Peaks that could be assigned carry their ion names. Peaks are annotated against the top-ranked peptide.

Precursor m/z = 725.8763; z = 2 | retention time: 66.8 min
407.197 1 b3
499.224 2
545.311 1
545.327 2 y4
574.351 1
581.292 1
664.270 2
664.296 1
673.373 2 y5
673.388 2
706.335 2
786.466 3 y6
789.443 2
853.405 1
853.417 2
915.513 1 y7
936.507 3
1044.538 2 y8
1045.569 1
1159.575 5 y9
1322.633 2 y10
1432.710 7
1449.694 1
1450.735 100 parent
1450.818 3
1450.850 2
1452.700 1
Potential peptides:
#1 KYDEELQAWLR: highly likely
Precursor mass error: +8.8 ppm | Bonds covered: 7 of 10 | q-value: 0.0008 | Order taken from the database: A8-R11

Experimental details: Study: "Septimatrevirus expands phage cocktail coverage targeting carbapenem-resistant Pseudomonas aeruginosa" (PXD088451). Proteolytic enzyme: trypsin. Spectrometer: timsTOF HT.